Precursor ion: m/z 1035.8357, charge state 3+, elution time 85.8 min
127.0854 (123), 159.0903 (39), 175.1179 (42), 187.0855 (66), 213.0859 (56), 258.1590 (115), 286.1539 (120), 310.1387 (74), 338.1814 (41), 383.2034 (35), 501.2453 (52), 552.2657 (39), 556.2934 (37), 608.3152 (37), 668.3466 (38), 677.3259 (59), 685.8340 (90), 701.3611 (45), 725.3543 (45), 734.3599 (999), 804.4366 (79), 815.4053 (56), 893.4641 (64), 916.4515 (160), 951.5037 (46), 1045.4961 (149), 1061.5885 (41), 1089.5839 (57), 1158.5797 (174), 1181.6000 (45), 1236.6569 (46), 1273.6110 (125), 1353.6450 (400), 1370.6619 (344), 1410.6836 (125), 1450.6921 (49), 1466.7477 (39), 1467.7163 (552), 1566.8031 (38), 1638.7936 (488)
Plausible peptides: {"VWPERPQPVFTEGDPPDLETNSLYYR": "very strong"}
Chemical formula: C142H205N35O44
Monoisotopic mass: 3104.4880 Da
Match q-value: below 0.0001
From protein: Rhoptry protein ROP7 (ROP7, A0A125YN32)
Taxon: Toxoplasma gondii
Assigned peaks: {"175.1179": "y1", "338.1814": "y2", "501.2453": "y3", "701.3611": "y5", "815.4053": "y6", "916.4515": "y7", "1045.4961": "y8", "1158.5797": "y9", "1273.6110": "y10", "1370.6619": "y11", "685.8340": "y11++", "1467.7163": "y12", "734.3599": "y12++", "1410.6836": "y24++", "286.1539": "b2", "383.2034": "b3", "668.3466": "b5", "893.4641": "b7", "1089.5839": "b9", "1236.6569": "b10", "1466.7477": "b12", "1638.7936": "b14", "1353.6450": "y11-NH3", "677.3259": "y11-NH3++", "1450.6921": "y12-NH3", "725.3543": "b12-NH3++", "258.1590": "a2", "1061.5885": "a9", "213.0859": "int DP", "310.1387": "int DPP", "552.2657": "int PPDLE", "608.3152": "int PERPQ", "159.0903": "immonium W"}

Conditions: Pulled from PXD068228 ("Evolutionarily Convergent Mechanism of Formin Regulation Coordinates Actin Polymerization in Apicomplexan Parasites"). Species sampled: Toxoplasma gondii ME49. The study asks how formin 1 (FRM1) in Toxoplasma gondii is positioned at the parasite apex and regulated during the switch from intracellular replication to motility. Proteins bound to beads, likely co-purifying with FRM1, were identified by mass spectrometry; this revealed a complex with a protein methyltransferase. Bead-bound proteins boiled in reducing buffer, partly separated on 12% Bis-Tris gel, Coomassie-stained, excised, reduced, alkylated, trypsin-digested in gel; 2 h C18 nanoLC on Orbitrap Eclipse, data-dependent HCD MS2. Recorded for this sample: strain: ME49; extract: in-gel tryptic digest. Digestion: trypsin. Mass spectrometer used: Orbitrap Eclipse.